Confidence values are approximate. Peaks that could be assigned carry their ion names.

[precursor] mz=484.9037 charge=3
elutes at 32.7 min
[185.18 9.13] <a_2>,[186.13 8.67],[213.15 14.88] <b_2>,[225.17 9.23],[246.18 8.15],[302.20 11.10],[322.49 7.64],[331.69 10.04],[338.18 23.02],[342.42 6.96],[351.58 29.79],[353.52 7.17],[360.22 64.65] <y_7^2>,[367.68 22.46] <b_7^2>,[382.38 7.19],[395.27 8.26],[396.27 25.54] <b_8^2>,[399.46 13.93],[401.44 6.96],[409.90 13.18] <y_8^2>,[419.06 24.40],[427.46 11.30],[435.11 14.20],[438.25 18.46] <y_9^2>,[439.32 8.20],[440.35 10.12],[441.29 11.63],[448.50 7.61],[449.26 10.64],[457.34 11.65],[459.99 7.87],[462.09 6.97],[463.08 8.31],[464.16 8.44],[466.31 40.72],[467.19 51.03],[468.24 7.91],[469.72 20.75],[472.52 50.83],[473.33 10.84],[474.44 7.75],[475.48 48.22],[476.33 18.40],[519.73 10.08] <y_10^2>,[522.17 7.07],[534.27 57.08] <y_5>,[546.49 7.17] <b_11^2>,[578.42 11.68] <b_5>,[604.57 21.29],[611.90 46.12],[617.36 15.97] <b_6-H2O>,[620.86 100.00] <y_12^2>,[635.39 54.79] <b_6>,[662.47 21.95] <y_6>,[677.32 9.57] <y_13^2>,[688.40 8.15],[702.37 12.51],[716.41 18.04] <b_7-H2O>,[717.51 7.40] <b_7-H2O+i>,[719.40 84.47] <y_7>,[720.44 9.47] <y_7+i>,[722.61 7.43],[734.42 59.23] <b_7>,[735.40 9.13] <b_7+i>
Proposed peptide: VLN(deam)SYGVGQDGSQK (strong, 95%)
Theoretical neutral mass: 1451.6892 Da; Matched intensity: 49%; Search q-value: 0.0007; Organism: Haloferax volcanii; Order not shown by the fragments: N3-S4, D10-G11, S12-K14

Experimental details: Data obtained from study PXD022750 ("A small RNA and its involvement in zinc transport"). Biological source: Haloferax volcanii. Conditions of this sample: strain: H66; genotype: wild type; material: cells; extract: cytosolic fraction; medium: Hv-Ca medium with uracil; time: exponential phase (OD650 0.6-0.74). Protease used: trypsin. Peptides were fragmented with CID and the spectra were recorded on LTQ Orbitrap Velos. Fragments were measured at unit resolution, so match them within 0.5 m/z.